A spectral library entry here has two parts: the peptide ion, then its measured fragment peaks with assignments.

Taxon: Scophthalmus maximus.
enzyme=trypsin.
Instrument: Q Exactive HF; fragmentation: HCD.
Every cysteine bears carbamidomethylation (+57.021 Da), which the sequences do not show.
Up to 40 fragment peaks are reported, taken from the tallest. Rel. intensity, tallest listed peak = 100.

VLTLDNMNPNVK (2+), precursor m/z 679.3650
120.081 [38]  129.102 [50] [y1-18]  130.086 [43] [y1-17]  136.076 [15]
147.113 [97] [y1]  173.128 [13]  175.087 [12]  185.165 [100] [a2]
187.144 [50] [int. LT-28]  199.181 [17]  213.160 [71] [b2]  215.139 [33] [int. LT]
244.129 [12]  262.140 [74]  296.197 [21] [b3-18]  314.207 [29] [b3]
375.224 [35]  442.719 [25]  448.256 [23]  457.277 [68] [y4]
571.322 [22] [y5]  580.287 [36]  611.319 [27]  654.361 [13]
658.358 [35]  670.356 [51] [precursor-18^2]  682.355 [85]  702.357 [14] [y6]
816.403 [30] [y7]  884.429 [65]  931.430 [89] [y8]  955.500 [12]
983.498 [73]  1044.513 [42] [y9]  1095.500 [12]  1096.584 [33]
1131.510 [14]  1145.561 [86] [y10]  1159.567 [11]  1211.611 [34] [b11]
Confidence: 90%

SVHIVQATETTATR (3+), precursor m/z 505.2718
110.071 [15] [immonium H]  120.081 [9]  129.066 [8]  129.102 [28]
136.076 [16]  141.102 [17]  143.118 [75]  147.113 [11]
159.113 [7] [a2]  175.120 [17] [y1]  212.104 [6]  240.099 [8]
242.187 [41]  272.176 [9]  276.166 [9] [y2]  324.167 [17] [b3]
332.694 [8] [b6^2]  347.203 [19] [y3]  431.231 [7] [y4-17]  437.247 [18] [b4]
439.683 [6]  448.253 [30] [y4]  493.264 [7]  496.255 [10]
536.321 [12] [b5]  549.301 [45] [y5]  594.808 [7]  660.336 [10] [y6-18]
664.377 [17] [b6]  678.344 [35] [y6]  684.280 [8]  708.289 [12]
709.303 [22]  735.417 [15] [b7]  741.297 [100]  747.399 [7]
779.386 [14] [y7]  818.461 [7] [b8-18]  840.366 [30]  895.374 [15]
Confidence: 99%